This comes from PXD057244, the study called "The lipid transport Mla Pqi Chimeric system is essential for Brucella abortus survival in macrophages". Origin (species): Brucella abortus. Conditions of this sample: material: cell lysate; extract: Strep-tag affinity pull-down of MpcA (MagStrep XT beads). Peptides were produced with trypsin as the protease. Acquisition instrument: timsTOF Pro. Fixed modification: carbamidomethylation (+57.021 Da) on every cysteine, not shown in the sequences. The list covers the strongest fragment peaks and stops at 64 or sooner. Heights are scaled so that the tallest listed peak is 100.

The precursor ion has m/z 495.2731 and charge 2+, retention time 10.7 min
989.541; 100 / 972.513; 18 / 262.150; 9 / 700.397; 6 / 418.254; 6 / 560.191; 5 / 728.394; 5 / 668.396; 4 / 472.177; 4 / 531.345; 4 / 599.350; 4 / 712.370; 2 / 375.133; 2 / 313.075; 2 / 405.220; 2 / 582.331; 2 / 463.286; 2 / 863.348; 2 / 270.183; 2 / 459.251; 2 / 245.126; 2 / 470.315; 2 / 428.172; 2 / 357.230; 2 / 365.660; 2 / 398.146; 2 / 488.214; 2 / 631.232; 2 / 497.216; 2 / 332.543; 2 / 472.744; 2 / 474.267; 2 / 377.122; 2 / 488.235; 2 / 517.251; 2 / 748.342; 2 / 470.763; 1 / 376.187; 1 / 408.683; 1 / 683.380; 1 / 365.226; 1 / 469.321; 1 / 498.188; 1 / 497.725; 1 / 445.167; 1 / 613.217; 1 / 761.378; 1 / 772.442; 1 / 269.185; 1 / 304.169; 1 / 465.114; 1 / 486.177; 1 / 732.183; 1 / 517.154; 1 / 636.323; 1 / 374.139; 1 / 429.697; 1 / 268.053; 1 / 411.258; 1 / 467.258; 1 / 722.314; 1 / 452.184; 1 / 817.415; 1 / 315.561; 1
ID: RTVLEESR (confidence 0.90)
Molecular formula: C40H72N14O15
Calculated mass: 988.5302 Da
Precursor error: +1.5 ppm
Matched intensity: 53%
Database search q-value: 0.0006
Organism: Brucella abortus
Precursor neutral mass: 988.532 Da
Order taken from the database: R1-V3, S7-R8
Matched peaks: 262.150 -> y2, 357.230 -> b3, 470.315 -> b4, 599.350 -> b5, 728.394 -> b6, 245.126 -> y2-NH3, 582.331 -> b5-NH3, 700.397 -> a6, 989.541 -> prec